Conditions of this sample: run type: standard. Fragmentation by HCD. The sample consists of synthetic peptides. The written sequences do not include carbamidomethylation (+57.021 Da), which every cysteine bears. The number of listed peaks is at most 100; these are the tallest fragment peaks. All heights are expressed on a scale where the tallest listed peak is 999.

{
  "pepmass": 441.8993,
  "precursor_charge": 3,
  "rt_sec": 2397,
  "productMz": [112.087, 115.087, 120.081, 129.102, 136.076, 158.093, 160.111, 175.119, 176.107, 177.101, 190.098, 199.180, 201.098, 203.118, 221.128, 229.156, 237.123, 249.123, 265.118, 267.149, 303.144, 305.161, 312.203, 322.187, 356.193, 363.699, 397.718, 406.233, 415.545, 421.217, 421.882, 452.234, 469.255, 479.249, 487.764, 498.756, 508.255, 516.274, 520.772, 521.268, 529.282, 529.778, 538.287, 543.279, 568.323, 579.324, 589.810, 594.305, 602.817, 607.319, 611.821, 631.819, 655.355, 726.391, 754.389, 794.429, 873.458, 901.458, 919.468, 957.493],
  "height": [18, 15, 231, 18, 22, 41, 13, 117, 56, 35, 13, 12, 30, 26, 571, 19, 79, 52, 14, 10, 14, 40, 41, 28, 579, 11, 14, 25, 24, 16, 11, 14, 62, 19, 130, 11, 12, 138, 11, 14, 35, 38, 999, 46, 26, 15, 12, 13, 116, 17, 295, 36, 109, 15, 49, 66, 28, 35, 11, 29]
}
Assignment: TFTYRSVFFR (0.99)
Chemical formula: C64H90N16O15; Mass error: -0.8 ppm; Matched intensity: 70%; Bonds covered: 9 of 9; Observed mass: 1322.676 Da; Residues whose order the peaks leave open: none
Fragment matches:
112.087 imm. R-NH3
120.081 imm. F
136.076 imm. Y
158.093 y1-NH3
175.119 y1
221.128 a2
237.123 TY-CO internal
249.123 b2
265.118 TY internal
305.161 y2-NH3
322.187 y2
397.718 y6-NH3++
406.233 y6++
421.217 TYR internal
452.234 y3-NH3
469.255 y3
479.249 y7-NH3++
487.764 y7++
529.282 y8-H2O++
529.778 y8-NH3++
538.287 y8++
568.323 y4
602.817 y9-H2O++
611.821 y9++
655.355 y5
794.429 y6-NH3
957.493 y7-NH3